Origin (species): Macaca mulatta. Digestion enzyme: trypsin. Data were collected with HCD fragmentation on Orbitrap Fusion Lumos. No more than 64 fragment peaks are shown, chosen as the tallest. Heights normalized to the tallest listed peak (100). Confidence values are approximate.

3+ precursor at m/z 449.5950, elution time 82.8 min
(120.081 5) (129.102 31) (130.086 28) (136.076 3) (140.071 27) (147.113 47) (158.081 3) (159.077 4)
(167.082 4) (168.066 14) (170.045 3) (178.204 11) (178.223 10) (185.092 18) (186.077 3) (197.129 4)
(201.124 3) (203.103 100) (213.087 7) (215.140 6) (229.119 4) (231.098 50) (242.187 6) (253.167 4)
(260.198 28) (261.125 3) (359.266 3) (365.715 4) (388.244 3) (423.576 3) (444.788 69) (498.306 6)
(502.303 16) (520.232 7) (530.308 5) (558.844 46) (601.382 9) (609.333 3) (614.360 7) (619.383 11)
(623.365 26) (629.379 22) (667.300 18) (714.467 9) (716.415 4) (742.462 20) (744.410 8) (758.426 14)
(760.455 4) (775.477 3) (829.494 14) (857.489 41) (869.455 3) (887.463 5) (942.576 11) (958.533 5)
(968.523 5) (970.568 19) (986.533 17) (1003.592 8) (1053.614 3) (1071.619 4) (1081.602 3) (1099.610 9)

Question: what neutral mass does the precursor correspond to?
By the relation M = (m/z − 1.00728) × 3, M is 1345.763 Da.

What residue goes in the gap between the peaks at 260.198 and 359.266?
The spacing of 99.068 matches valine (V), whose residue mass is 99.068.

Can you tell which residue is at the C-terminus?
It is lysine (K).

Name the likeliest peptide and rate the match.
TELDLRPYVLK, secure

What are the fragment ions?
129.102 [y1-H2O+] | 130.086 [y1-NH3+] | 136.076 [imm. Y] | 147.113 [y1+] | 201.124 [LD-CO internal] | 203.103 [a2+] | 213.087 [b2-H2O+] | 229.119 [LD internal] | 231.098 [b2+] | 242.187 [y2-H2O+] | 260.198 [y2+] | 261.125 [PY internal] | 359.266 [y3+] | 388.244 [y6++] | 444.788 [y7++] | 498.306 [LDLR internal] | 502.303 [y8++] | 530.308 [LRPY internal] | 558.844 [y9++] | 614.360 [y10-H2O++] | 619.383 [y5+] | 623.365 [y10++] | 775.477 [y6+] | 1003.592 [y8+]